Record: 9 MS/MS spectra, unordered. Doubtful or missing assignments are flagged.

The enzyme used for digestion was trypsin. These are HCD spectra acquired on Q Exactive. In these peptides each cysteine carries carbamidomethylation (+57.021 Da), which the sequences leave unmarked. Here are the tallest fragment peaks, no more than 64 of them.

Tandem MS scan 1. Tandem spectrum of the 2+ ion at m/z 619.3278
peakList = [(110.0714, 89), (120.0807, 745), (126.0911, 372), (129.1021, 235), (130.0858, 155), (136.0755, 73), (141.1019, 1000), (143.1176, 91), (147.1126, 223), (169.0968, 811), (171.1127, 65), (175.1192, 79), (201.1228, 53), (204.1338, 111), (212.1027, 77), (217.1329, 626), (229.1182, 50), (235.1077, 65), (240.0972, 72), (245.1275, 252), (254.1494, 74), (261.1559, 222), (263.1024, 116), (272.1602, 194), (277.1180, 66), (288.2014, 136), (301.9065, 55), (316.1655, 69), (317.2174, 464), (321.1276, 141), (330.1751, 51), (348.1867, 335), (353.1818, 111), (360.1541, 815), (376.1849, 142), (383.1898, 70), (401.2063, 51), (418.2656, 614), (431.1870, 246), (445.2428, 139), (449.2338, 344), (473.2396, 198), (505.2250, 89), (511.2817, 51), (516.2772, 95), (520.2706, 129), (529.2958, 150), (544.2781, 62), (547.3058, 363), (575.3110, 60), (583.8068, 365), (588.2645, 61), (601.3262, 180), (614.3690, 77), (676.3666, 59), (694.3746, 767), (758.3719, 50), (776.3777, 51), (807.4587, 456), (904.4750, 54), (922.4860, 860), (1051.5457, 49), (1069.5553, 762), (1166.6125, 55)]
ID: APFDLFETK[Acetyl]K (fairly high)
Modifications: acetylation on K9
Bonds covered: 9 of 9
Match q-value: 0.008
Observed mass: 1236.641 Da
Assignments:
| m/z | ion |
|---|---|
| 141.1019 | a2+ |
| 922.4860 | y7+ |
| 360.1541 | int(PFD) |
| 169.0968 | b2+ |
| 694.3746 | y5+ |
| 1069.5553 | y8+ |
| 120.0807 | imm. F |
| 217.1329 | int(PF-CO) |
| 418.2656 | y3+ |
| 317.2174 | y2+ |
| 807.4587 | y6+ |
| 126.0911 | imm. K(ac)-NH3 |
| 583.8068 | y9++ |
| 547.3058 | y4+ |
| 245.1275 | int(PF) |
| 431.1870 | b4+ |
| 129.1021 | y1-H2O+ |
| 147.1126 | y1+ |
| 473.2396 | int(PFDL) |
| 272.1602 | int(TK[Acetyl]) |
| 130.0858 | y1-NH3+ |
| 529.2958 | y4-H2O+ |
| 376.1849 | int(FDL) |
| 263.1024 | int(FD) |
| 516.2772 | a5+ |
| 143.1176 | imm. K(ac) |
| 505.2250 | int(DLFE) |
| 254.1494 | int(TK[Acetyl]-H2O) |
| 316.1655 | b3+ |
| 277.1180 | int(FE) |
| 235.1077 | int(FD-CO) |
| 544.2781 | b5+ |
| 676.3666 | y5-H2O+ |
| 1166.6125 | y9+ |
| 904.4750 | y7-H2O+ |
| 201.1228 | int(DL-CO) |
| 229.1182 | int(DL) |
| 1051.5457 | y8-H2O+ |

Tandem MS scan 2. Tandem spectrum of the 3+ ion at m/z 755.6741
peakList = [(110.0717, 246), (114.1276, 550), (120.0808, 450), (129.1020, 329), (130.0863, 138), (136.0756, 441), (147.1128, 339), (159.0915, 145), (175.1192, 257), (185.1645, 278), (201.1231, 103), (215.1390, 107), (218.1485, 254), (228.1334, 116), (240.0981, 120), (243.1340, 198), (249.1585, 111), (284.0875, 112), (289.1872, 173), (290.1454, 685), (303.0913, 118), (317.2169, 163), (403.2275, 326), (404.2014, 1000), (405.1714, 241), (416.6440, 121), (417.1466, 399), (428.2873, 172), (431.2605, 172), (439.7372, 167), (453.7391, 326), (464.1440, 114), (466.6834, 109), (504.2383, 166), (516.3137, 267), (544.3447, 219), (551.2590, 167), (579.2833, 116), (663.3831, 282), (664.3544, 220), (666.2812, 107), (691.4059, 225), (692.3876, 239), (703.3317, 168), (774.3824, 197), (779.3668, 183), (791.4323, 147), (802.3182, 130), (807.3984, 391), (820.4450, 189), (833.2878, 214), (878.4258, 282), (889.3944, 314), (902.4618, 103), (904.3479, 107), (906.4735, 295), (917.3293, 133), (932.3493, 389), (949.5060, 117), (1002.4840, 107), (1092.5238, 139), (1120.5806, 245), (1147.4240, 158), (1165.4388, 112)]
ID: TEFDHDNGFTVLDAAQVN[Deamidated]DR (fairly high)
Modifications: deamidation on N18
Bonds covered: 8 of 19
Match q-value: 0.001
Observed mass: 2264.000 Da
Assignments:
| m/z | ion |
|---|---|
| 290.1454 | y2+ |
| 120.0808 | imm. F |
| 889.3944 | y8+ |
| 175.1192 | y1+ |
| 110.0717 | imm. H |
| 405.1714 | y3+ |
| 774.3824 | y7+ |
| 703.3317 | y6+ |
| 504.2383 | y4+ |
| 1147.4240 | b10-NH3+ |
| 1002.4840 | y9+ |

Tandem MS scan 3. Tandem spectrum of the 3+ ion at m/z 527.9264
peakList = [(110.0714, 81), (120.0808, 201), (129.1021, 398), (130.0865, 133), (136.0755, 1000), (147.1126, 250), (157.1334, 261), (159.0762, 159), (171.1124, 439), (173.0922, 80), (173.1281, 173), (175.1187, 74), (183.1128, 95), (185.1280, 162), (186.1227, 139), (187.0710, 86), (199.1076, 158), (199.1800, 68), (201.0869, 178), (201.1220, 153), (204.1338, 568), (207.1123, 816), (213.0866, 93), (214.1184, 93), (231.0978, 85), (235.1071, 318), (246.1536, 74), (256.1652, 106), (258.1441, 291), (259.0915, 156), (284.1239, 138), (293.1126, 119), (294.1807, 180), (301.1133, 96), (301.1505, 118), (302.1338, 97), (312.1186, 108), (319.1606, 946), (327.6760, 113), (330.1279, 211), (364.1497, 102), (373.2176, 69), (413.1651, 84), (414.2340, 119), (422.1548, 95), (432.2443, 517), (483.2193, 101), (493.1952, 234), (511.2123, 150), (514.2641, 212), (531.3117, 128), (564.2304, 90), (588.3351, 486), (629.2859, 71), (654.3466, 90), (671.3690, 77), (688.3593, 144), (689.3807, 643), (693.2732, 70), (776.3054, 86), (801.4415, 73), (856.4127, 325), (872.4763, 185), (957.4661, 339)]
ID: AYEEAETVTGVIN[Deamidated]GK (high)
Modifications: deamidation on N13
Bonds covered: 12 of 14
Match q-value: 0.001
Observed mass: 1580.757 Da
Assignments:
| m/z | ion |
|---|---|
| 136.0755 | imm. Y |
| 319.1606 | y3+ |
| 207.1123 | a2+ |
| 689.3807 | y7+ |
| 204.1338 | y2+ |
| 432.2443 | y4+ |
| 588.3351 | y6+ |
| 129.1021 | y1-H2O+ |
| 235.1071 | b2+ |
| 258.1441 | int(VTG) |
| 147.1126 | y1+ |
| 493.1952 | b4+ |
| 330.1279 | int(EEA) |
| 872.4763 | y9-NH3+ |
| 201.0869 | int(EA) |
| 173.1281 | int(TV-CO) |
| 159.0762 | int(TG) |
| 259.0915 | int(EE) |
| 201.1220 | int(TV) |
| 186.1227 | y2-H2O+ |
| 130.0865 | y1-NH3+ |
| 531.3117 | y5+ |
| 414.2340 | y4-H2O+ |
| 293.1126 | int(YE) |
| 301.1505 | y3-H2O+ |
| 312.1186 | int(EEA-H2O) |
| 364.1497 | b3+ |
| 302.1338 | y3-NH3+ |
| 422.1548 | int(YEE) |
| 183.1128 | int(TV-H2O) |
| 213.0866 | int(ET-H2O) |
| 564.2304 | b5+ |
| 776.3054 | b7-H2O+ |
| 231.0978 | int(ET) |
| 173.0922 | int(EA-CO) |
| 671.3690 | y7-H2O+ |
| 693.2732 | b6+ |

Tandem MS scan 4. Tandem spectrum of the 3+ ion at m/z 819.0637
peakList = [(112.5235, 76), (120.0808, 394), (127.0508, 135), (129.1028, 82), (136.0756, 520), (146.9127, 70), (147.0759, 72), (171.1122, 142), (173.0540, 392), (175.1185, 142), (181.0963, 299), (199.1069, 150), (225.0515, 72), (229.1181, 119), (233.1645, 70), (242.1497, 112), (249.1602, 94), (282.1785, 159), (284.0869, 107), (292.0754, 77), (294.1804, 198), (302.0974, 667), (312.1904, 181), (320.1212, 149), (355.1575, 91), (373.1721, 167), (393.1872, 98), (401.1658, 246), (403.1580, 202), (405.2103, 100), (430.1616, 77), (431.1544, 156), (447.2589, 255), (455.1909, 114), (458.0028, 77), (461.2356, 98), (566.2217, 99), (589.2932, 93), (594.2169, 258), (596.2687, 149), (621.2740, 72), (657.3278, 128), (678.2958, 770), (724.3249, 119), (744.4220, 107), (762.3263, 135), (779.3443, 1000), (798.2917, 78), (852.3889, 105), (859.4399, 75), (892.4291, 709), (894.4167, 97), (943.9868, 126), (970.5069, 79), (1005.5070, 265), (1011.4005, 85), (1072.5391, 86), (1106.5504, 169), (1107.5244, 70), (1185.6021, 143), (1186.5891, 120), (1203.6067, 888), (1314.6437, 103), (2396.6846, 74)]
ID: GDEVQN[Deamidated]GFYLQPTLITGNNSMR (medium); else GDEVQNGFYLQPTLITGNNSMR picked at isotope +1 (very low)
The 1 Da shift has two readings: isotope or deamidation.
Observed mass: 2454.169 Da
Assignments (best match):
| m/z | ion |
|---|---|
| 779.3443 | y7+ |
| 1203.6067 | y11+ |
| 678.2958 | y6+ |
| 892.4291 | y8+ |
| 302.0974 | b3+ |
| 136.0756 | imm. Y |
| 120.0808 | imm. F |
| 173.0540 | b2+ |
| 181.0963 | int(PT-H2O) |
| 1005.5070 | y9+ |
| 401.1658 | b4+ |
| 294.1804 | int(PTL-H2O) |
| 312.1904 | int(PTL) |
| 1106.5504 | y10+ |
| 373.1721 | a4+ |
| 199.1069 | int(PT) |
| 320.1212 | int(N[Deamidated]GF) |
| 1185.6021 | y11-H2O+ |
| 171.1122 | int(PT-CO) |
| 175.1185 | y1+ |
| 762.3263 | y7-NH3+ |
| 657.3278 | y12-H2O++ |
| 1186.5891 | y11-NH3+ |
| 229.1181 | int(EV) |
| 242.1497 | int(LQ) |
| 284.0869 | b3-H2O+ |
| 1314.6437 | y12-NH3+ |
| 405.2103 | int(YLQ) |
| 393.1872 | y3+ |
| 1011.4005 | b9+ |
| 621.2740 | y5+ |

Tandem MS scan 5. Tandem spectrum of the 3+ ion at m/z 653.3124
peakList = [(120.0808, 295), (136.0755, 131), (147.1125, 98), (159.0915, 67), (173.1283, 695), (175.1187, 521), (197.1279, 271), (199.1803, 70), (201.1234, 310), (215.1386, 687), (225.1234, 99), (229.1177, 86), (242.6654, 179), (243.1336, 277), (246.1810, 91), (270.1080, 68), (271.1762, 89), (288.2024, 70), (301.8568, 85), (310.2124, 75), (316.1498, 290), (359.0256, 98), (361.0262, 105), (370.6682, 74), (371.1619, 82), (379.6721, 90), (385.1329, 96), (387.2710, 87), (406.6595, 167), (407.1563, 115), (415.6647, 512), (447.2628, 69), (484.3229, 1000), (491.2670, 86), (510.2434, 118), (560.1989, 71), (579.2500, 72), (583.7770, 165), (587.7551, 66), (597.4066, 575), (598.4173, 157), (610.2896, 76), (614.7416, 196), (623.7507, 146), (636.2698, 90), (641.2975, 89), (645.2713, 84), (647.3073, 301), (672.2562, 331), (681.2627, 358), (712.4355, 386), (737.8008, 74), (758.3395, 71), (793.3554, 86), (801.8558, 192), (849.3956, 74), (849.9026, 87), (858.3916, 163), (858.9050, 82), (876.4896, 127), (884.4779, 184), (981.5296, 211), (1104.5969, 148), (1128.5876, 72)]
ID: ELLSAYDFPGDDLPVIR plus a calcium ion in place of two protons (+37.947 Da), site not determined (fairly high)
Observed mass: 1956.915 Da
Assignments:
| m/z | ion |
|---|---|
| 484.3229 | y4+ |
| 173.1283 | int(LS-CO) |
| 215.1386 | a2+ |
| 597.4066 | y5+ |
| 175.1187 | y1+ |
| 712.4355 | y6+ |
| 201.1234 | int(LS) |
| 647.3073 | p-H2O+++ |
| 120.0808 | imm. F |
| 243.1336 | b2+ |
| 197.1279 | int(PV) |
| 981.5296 | y9+ |
| 801.8558 | y14++ |
| 884.4779 | y8+ |
| 242.6654 | y4++ |
| 858.3916 | y15++ |
| 136.0755 | imm. Y |
| 225.1234 | b2-H2O+ |
| 385.1329 | int(PGDD) |
| 641.2975 | y11++ |
| 271.1762 | y2-NH3+ |
| 849.9026 | y15-H2O++ 13C |
| 387.2710 | y3+ |
| 491.2670 | y9++ |
| 229.1177 | int(DL) |
| 310.2124 | int(LPV) |
| 849.3956 | y15-H2O++ |
| 1128.5876 | y10+ |
| 758.3395 | y13++ |
| 288.2024 | y2+ |
| 270.1080 | int(PGD) |

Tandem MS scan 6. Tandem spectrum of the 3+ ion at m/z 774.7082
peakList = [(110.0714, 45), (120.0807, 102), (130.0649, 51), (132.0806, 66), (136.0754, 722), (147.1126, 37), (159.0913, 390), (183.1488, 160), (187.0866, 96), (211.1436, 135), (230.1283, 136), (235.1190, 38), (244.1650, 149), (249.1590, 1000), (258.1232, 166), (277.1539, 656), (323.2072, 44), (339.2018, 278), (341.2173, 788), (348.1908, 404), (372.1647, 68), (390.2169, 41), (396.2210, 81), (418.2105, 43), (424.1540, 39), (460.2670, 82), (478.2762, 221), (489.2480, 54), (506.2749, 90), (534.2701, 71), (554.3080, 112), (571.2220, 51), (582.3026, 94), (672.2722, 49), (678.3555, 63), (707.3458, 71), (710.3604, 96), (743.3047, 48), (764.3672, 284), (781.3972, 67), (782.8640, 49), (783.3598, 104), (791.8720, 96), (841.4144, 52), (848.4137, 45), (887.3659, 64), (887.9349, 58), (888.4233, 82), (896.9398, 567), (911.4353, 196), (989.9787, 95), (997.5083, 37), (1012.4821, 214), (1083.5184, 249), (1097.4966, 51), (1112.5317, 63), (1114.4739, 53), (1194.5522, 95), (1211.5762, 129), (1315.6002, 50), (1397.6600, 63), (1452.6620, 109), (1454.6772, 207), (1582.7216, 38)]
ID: VW[Dioxidation]PHGDYPLIDVGYFELNR (very low)
Observed mass: 2321.103 Da
Assignments:
| m/z | ion |
|---|---|
| 136.0754 | imm. Y |
| 159.0913 | imm. W |
| 120.0807 | imm. F |
| 887.3659 | b7+ |
| 1112.5317 | y9+ |
| 678.3555 | y5+ |
| 841.4144 | y6+ |
| 1097.4966 | b9+ |
| 848.4137 | y14-H2O++ |
| 110.0714 | imm. H |
| 997.5083 | y8+ |

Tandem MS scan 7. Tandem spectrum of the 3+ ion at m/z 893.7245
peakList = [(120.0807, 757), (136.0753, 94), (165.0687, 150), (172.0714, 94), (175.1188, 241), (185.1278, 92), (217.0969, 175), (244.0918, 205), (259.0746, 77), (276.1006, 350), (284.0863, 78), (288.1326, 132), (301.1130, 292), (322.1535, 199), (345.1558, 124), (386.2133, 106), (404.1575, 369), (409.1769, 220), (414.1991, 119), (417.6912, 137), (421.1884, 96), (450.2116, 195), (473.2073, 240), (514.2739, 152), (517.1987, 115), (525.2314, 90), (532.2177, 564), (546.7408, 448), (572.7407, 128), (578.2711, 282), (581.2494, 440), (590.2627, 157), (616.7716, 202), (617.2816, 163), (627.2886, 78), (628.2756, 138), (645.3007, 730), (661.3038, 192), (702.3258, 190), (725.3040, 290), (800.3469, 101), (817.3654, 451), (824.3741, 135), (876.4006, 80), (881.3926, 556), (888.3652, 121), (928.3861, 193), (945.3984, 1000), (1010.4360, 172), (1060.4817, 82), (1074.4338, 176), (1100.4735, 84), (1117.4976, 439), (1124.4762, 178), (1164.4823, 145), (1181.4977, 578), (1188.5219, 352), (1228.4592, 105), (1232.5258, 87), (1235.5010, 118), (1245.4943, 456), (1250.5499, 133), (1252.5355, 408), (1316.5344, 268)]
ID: M[Oxidation]QQQLGDQFSALAGNEGYM[Dioxidation]QQMR (low); else M[Oxidation]QQQLGDQFSALAGNEGYMQQM[Dioxidation]R (very low)
Too few site-determining ions to place the modification firmly.
Observed mass: 2678.152 Da
Assignments (best match):
| m/z | ion |
|---|---|
| 945.3984 | b8+ |
| 120.0807 | imm. F |
| 645.3007 | b5+ |
| 532.2177 | b4+ |
| 1245.4943 | y10+ |
| 404.1575 | b3+ |
| 276.1006 | b2+ |
| 301.1130 | int(GDQ) |
| 725.3040 | y5+ |
| 1316.5344 | y11+ |
| 175.1188 | y1+ |
| 473.2073 | y7++ |
| 244.0918 | int(DQ) |
| 928.3861 | b8-NH3+ |
| 702.3258 | b6+ |
| 1074.4338 | y8+ |
| 628.2756 | b5-NH3+ |
| 1250.5499 | b11+ |
| 888.3652 | y6+ |
| 414.1991 | int(QLGD) |
| 1228.4592 | y10-NH3+ |
| 136.0753 | imm. Y |
| 172.0714 | int(GN) |
| 185.1278 | int(AL) |
| 1232.5258 | b11-H2O+ |
| 627.2886 | b5-H2O+ |
| 259.0746 | b2-NH3+ |

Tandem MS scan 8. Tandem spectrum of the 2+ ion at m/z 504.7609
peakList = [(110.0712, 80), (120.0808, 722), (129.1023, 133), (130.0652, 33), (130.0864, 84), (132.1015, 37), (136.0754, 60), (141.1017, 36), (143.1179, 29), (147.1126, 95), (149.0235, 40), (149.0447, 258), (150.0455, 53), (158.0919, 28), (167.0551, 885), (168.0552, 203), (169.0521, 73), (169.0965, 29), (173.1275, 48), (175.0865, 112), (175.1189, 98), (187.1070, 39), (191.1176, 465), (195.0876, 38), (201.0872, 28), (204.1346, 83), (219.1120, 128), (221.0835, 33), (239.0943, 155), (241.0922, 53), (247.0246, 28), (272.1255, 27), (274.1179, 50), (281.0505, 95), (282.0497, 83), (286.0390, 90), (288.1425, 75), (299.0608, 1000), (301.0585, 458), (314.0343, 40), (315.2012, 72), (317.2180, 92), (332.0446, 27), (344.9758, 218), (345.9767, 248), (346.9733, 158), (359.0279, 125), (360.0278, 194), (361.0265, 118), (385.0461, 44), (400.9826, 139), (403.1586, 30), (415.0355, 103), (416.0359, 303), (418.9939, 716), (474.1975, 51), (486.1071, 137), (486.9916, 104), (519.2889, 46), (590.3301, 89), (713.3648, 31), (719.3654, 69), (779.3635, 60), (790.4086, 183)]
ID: AFAEAW[Oxidation]LGK (medium)
Observed mass: 1007.507 Da
Assignments:
| m/z | ion |
|---|---|
| 120.0808 | imm. F |
| 191.1176 | a2+ |
| 790.4086 | y7+ |
| 129.1023 | y1-H2O+ |
| 219.1120 | b2+ |
| 147.1126 | y1+ |
| 317.2180 | y3+ |
| 590.3301 | y5+ |
| 130.0864 | y1-NH3+ |
| 204.1346 | y2+ |
| 719.3654 | y6+ |
| 474.1975 | int(AEAW[Oxidation]) |
| 519.2889 | y4+ |
| 187.1070 | y2-NH3+ |
| 403.1586 | int(EAW[Oxidation]) |
| 272.1255 | int(AEA) |

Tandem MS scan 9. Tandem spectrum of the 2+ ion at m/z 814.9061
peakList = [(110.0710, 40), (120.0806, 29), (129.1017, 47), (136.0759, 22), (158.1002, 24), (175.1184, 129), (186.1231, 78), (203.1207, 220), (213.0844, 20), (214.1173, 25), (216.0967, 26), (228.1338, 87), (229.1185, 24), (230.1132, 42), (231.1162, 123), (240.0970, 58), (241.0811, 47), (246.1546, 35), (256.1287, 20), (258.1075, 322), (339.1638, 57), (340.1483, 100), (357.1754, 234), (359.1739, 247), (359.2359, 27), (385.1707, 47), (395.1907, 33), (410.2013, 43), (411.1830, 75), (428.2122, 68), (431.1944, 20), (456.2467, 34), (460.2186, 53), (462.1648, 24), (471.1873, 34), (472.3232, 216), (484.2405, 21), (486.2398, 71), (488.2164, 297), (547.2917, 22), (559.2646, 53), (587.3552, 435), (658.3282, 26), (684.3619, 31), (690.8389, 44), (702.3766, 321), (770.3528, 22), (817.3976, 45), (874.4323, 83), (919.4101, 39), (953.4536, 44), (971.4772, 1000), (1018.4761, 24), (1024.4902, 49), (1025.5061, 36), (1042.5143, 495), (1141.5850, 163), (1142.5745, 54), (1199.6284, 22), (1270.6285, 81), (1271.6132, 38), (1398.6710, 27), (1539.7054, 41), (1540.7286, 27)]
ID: MVQEVAPGDN[Deamidated]DLLAR (high)
Modifications: deamidation on N10
Bonds covered: 13 of 14
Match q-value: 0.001
Observed mass: 1627.798 Da
Assignments:
| m/z | ion |
|---|---|
| 971.4772 | y9+ |
| 1042.5143 | y10+ |
| 587.3552 | y5+ |
| 258.1075 | int(QE) |
| 702.3766 | y6+ |
| 488.2164 | b4+ |
| 359.1739 | b3+ |
| 357.1754 | int(VQE) |
| 203.1207 | a2+ |
| 472.3232 | y4+ |
| 1141.5850 | y11+ |
| 175.1184 | y1+ |
| 231.1162 | b2+ |
| 228.1338 | int(VQ) |
| 874.4323 | y8+ |
| 1270.6285 | y12+ |
| 486.2398 | y9++ |
| 428.2122 | int(QEVA) |
| 240.0970 | int(QE-H2O) |
| 339.1638 | int(VQE-H2O) |
| 460.2186 | a4+ |
| 1024.4902 | y10-H2O+ |
| 817.3976 | y7+ |
| 953.4536 | y9-H2O+ |
| 690.8389 | y13-H2O++ |
| 230.1132 | int(QE-CO) |
| 246.1546 | y2+ |
| 456.2467 | int(VQEV) |
| 471.1873 | b4-NH3+ |
| 684.3619 | y6-H2O+ |
| 359.2359 | y3+ |
| 1398.6710 | y13+ |
| 658.3282 | b6+ |
| 229.1185 | int(EV) |